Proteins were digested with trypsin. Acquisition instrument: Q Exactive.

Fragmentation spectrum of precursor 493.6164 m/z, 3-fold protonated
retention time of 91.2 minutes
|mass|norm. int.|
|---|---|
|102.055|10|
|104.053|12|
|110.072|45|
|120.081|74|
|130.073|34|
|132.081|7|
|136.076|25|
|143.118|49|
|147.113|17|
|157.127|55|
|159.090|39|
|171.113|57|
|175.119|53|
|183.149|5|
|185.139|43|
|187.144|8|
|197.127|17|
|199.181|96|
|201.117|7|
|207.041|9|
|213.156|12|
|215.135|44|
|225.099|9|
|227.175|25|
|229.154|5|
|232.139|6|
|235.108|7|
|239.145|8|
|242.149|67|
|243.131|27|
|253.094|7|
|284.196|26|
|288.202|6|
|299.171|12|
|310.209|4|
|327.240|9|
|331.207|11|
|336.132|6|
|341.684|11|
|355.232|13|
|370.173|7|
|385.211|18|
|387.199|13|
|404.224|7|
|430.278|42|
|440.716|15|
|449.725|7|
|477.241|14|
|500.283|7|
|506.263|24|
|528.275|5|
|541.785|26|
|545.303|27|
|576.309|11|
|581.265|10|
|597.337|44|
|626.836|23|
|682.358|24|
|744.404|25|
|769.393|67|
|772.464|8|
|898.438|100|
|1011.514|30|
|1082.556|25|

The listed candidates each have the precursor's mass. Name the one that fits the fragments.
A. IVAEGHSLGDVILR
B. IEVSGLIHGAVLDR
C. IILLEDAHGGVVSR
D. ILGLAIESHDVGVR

D, namely ILGLAIESHDVGVR. The counts of b and y ions that match are 5 for A, 2 for B, 3 for C and 16 for D.

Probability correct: 99%
Annotation:
| m/z | ion |
|---|---|
| 175.119 | y1+ |
| 331.207 | y3+ |
| 430.278 | y4+ |
| 545.303 | y5+ |
| 682.358 | y6+ |
| 341.684 | y6++ |
| 769.393 | y7+ |
| 898.438 | y8+ |
| 449.725 | y8++ |
| 1011.514 | y9+ |
| 506.263 | y9++ |
| 1082.556 | y10+ |
| 541.785 | y10++ |
| 626.836 | y12++ |
| 227.175 | b2+ |
| 284.196 | b3+ |
| 528.275 | y5-NH3+ |
| 440.716 | y8-H2O++ |
| 199.181 | a2+ |
| 143.118 | int LG-CO |
| 171.113 | int LG |
| 225.099 | int SH |
| 242.149 | int GLA |
| 253.094 | int HD |
| 355.232 | int LGLA |
| 102.055 | imm(E) |
| 110.072 | imm(H) |